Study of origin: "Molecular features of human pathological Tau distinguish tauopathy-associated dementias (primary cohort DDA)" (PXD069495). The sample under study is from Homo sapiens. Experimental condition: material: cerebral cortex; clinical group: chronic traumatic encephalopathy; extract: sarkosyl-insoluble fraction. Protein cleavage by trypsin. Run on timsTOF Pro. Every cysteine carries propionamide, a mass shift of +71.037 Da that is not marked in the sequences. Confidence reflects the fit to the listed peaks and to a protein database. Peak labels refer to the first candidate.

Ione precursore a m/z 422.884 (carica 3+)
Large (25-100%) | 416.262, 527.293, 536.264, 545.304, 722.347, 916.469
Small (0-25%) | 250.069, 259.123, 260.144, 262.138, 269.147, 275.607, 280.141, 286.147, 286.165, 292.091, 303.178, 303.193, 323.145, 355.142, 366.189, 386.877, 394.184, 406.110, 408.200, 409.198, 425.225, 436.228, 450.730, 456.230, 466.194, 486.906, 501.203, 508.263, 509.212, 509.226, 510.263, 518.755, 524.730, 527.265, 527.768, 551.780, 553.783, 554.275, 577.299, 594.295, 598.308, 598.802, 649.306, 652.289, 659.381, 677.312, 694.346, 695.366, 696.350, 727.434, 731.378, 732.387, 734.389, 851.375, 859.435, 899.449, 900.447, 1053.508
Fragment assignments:
  280.141 AAH internal
  286.147 y2-NH3
  303.178 y2
  323.145 HGQ internal
  366.189 y5++
  394.184 AHGQ internal
  408.200 b5
  416.262 y3
  508.263 a6
  509.226 HGQW internal
  518.755 y8-NH3++
  527.265 y8++
  527.293 y4-H2O
  536.264 b6
  545.304 y4
  553.783 y9-H2O++
  554.275 y9-NH3++
  598.308 y10++
  694.346 a7
  722.347 b7
  731.378 y5
  851.375 b8
  859.435 y6
  899.449 y7-NH3
  916.469 y7
  1053.508 y8
First choice: AAAHGQWELQR, probability 99%
Modified residues: none
Chemical formula: C55H83N19O16
Theoretical neutral mass: 1265.6265 Da
Cleavages seen: 8 of 10
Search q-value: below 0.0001
Source protein: Coiled-coil domain-containing protein 177 (CCDC177, Q9NQR7)
Protein positions: 360-370
Taxon: Homo sapiens
Measured neutral mass: 1265.630 Da